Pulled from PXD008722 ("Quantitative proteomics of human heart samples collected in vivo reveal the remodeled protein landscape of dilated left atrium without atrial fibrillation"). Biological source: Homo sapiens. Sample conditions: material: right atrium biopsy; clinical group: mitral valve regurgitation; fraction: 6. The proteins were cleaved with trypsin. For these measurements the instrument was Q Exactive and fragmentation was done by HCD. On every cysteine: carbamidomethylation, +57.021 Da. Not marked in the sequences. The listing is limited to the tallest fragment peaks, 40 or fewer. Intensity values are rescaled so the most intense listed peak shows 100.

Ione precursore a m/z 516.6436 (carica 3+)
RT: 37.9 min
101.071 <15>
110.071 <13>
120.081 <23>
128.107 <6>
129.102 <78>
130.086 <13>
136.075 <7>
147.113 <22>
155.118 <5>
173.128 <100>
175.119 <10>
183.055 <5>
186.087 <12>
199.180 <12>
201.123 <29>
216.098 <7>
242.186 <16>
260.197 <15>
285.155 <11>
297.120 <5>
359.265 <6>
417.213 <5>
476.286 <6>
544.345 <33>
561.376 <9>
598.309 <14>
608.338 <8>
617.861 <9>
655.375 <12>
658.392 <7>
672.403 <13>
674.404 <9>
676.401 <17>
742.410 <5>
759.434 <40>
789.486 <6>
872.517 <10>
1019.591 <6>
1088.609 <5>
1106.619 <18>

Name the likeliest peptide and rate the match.
* TVLKSFLSQGQVLK	99%

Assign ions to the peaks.
101.071 is Imm-Q | 120.081 is Imm-F | 129.102 is y1-H2O | 130.086 is y1-NH3 | 147.113 is y1 | 173.128 is a2 | 186.087 is internal-QG | 201.123 is b2 | 216.098 is internal-SQ | 242.186 is y2-H2O | 260.197 is y2 | 285.155 is internal-GQV | 359.265 is y3 | 476.286 is internal-LKSF | 544.345 is y5 | 617.861 is y11^2 | 655.375 is y6-NH3 | 658.392 is b6-H2O | 672.403 is y6 | 674.404 is y12^2 | 676.401 is b6 | 742.410 is y7-NH3 | 759.434 is y7 | 789.486 is b7 | 872.517 is y8 | 1019.591 is y9 | 1088.609 is y10-H2O | 1106.619 is y10

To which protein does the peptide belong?
ATP synthase peripheral stalk subunit OSCP, mitochondrial (ATP5PO, P48047), residues 159 to 172.

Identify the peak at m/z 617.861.
The annotation at m/z 617.861 is y11^2, which stands for the last 11 residues (KSFLSQGQVLK), charge 2+.

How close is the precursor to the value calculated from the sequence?
The mass error is +0.4 ppm, as the calculated m/z is 516.6434.